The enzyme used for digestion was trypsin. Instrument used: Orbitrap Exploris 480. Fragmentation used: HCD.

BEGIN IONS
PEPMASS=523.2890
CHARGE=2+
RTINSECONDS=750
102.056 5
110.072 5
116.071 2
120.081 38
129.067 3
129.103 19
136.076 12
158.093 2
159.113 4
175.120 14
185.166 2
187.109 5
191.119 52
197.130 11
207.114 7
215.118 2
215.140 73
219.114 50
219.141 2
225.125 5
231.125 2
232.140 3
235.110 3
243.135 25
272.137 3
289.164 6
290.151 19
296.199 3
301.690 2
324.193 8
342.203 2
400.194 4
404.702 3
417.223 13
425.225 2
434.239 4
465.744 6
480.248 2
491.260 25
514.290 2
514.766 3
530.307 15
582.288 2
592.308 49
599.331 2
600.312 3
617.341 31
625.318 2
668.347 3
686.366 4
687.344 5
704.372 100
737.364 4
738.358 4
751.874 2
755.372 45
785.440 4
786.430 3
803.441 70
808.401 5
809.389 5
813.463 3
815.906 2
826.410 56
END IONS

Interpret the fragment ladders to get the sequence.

The precursor appears at m/z 523.2890 with charge 2+; its neutral mass is 1044.563 Da.

y ions read from the C-terminal end; the starting point is water plus a proton (19.018):
y1 175.120: +156.102 = R
y2 289.164: +114.044 = N
y3 417.223: +128.059 = Q
y4 530.307: +113.084 = L/I
y5 617.341: +87.034 = S
y6 704.372: +87.031 = S
y7 803.441: +99.069 = V
Intact peptide (MH+) less the final y ion: 242.13 = a mass that would fit E + L/I, or K + N

b-ion series, N-terminus onward, starting at 1.007 (a proton):
b2 243.135: +242.128 = a mass that would fit E + L/I, or K + N
b3 342.203: +99.068 = V

The steps fix (242.128 Da)VSSLQNR, where a mass stands for residues that they leave open. Mass does not tell L from I, so L stands for either.

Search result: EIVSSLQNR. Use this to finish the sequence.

EI accounts for the 242.128 gap (calc. 242.127).
Total: 1044.556 Da calculated, 1044.563 Da from the precursor.

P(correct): 0.99
Annotation: 175.120 y1 +R, 289.164 y2 +N, 417.223 y3 +Q, 530.307 y4 +L, 617.341 y5 +S, 704.372 y6 +S, 803.441 y7 +V, 243.135 b2 +EI, 342.203 b3 +V, 158.093 y1-NH3, 272.137 y2-NH3, 400.194 y3-NH3, 599.331 y5-H2O, 600.312 y5-NH3, 686.366 y6-H2O, 687.344 y6-NH3, 225.125 b2-H2O, 324.193 b3-H2O, 102.056 a1, 215.140 a2, 159.113 internal VS-CO, 187.109 internal VS